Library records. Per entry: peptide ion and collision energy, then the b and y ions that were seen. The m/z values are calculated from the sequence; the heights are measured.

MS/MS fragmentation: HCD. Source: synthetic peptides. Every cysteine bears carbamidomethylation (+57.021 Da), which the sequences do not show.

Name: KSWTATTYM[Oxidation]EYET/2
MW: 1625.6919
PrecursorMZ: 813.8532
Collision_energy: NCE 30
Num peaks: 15
120.066 16 y1
216.134 8 b2
249.108 17 y2
402.214 12 b3
412.171 16 y3
503.261 15 b4
543.750 23 b9++
574.298 29 b5
608.271 11 b10++
675.346 19 b6
776.394 28 b7
939.457 48 b8
1086.492 31 b9
1215.535 100 b10
1378.598 19 b11

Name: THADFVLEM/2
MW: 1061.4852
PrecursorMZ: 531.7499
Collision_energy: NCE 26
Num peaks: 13
150.058 57 y1
239.114 4 b2
279.101 21 y2
310.151 2 b3
336.161 5 b6++
392.185 8 y3
392.703 10 b7++
425.178 4 b4
457.224 6 b8++
572.246 18 b5
671.315 100 b6
784.399 91 b7
913.441 64 b8

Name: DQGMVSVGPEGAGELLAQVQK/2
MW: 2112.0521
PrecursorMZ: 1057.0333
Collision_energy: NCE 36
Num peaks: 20
147.113 4 y1
244.093 25 b2
275.171 9 y2
301.114 100 b3
374.240 13 y3
432.155 28 b4
502.298 12 y4
531.223 8 b5
573.336 22 y5
618.255 4 b6
670.364 3 y13++
686.420 10 y6
698.875 2 y14++
799.504 6 y7
928.546 2 y8
985.568 7 y9
1056.605 2 y10
1113.626 6 y11
1339.722 1 y13
1396.743 1 y14

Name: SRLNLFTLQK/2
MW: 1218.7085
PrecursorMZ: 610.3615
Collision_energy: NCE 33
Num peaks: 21
147.113 54 y1
244.140 6 b2
275.171 30 y2
357.224 4 b3
366.214 6 b6++
388.255 19 y3
416.737 14 b7++
471.267 9 b4
473.279 4 b8++
489.303 13 y4
537.309 3 b9++
566.846 3 y9++
584.352 39 b5
636.372 7 y5
731.420 55 b6
749.456 4 y6
832.468 96 b7
863.499 5 y7
945.552 100 b8
976.583 7 y8
1073.610 60 b9